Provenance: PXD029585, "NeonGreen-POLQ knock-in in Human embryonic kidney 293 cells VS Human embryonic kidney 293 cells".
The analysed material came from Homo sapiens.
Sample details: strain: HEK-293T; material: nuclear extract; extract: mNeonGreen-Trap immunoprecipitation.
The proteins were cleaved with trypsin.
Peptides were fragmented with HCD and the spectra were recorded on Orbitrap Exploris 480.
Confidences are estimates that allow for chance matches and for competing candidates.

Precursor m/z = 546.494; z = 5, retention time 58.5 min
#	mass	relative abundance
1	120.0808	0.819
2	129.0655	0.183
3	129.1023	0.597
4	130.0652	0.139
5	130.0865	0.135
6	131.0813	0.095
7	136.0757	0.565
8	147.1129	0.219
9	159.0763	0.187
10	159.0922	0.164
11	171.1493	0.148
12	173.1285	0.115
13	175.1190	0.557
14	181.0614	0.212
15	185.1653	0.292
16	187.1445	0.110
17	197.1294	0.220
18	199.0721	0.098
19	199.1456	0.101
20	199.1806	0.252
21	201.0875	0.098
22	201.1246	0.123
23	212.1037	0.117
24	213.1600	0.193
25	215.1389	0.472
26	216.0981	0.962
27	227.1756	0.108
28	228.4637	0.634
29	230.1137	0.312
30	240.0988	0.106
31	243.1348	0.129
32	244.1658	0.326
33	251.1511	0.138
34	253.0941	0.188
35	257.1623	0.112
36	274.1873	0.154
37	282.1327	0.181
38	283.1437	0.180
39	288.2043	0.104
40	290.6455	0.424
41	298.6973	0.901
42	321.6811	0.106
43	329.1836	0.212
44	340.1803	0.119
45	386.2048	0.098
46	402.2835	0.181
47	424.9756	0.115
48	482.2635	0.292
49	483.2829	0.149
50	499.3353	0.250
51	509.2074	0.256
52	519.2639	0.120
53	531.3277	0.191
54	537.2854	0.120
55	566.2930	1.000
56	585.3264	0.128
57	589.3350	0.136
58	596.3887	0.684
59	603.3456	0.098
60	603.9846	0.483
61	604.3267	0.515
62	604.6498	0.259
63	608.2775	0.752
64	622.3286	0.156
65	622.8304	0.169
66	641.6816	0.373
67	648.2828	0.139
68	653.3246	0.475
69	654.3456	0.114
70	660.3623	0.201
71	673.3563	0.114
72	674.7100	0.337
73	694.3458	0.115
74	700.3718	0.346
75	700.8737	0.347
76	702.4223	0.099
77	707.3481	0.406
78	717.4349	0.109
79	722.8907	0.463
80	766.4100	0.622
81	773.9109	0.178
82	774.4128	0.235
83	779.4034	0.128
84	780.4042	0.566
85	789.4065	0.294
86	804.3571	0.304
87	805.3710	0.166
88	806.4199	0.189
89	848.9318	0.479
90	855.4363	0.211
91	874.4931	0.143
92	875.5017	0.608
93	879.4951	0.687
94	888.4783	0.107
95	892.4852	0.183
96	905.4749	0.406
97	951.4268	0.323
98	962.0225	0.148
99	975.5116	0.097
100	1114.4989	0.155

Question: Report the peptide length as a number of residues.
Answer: Residue count: 24.

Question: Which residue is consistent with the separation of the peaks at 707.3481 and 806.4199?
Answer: Delta = 99.0718; match: valine (V) (residue mass 99.0684).

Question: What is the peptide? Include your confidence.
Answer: AGHDQVVVLLHDVRDVSVEEEKVR
Confidence: high, 99%
Close rivals: none close

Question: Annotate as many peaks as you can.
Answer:
175.1190  y1+
274.1873  y2+
402.2835  y3+
531.3277  y4+
660.3623  y5+
789.4065  y6+
888.4783  y7+
975.5116  y8+
673.3563  y11++
722.8907  y12++
482.2635  y12+++
780.4042  y13++
848.9318  y14++
566.2930  y14+++
905.4749  y15++
603.9846  y15+++
962.0225  y16++
641.6816  y16+++
674.7100  y17+++
129.0655  b2+
509.2074  b5+
608.2775  b6+
707.3481  b7+
806.4199  b8+
585.3264  b11++
257.1623  y2-NH3+
321.6811  y5-H2O++
386.2048  y6-H2O++